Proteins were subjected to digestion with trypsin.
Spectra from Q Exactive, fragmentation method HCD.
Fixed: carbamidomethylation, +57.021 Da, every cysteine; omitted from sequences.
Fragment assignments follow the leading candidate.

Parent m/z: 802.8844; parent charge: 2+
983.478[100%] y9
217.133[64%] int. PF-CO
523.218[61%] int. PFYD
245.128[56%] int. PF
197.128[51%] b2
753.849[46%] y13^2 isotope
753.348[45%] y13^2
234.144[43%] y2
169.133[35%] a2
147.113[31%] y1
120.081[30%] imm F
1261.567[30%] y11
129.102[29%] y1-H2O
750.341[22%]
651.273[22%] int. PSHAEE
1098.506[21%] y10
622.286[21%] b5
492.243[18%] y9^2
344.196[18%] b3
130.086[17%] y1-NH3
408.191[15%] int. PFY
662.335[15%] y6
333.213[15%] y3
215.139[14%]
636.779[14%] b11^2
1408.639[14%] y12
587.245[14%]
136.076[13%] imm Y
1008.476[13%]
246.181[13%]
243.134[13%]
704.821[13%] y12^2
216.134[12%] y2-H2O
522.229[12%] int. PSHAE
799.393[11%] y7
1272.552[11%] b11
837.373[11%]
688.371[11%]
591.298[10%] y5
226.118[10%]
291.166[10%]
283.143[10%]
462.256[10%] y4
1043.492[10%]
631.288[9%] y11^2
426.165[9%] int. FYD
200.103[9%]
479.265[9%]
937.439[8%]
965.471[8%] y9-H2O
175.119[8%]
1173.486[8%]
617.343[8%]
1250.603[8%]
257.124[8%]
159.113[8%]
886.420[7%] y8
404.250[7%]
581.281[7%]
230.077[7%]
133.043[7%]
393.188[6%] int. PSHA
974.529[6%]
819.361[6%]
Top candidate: VPFYDPSHAEEVSK (firm)
Chemical formula: C73H105N17O24
Mass error: +1.5 ppm
Residues the ladder does not order: none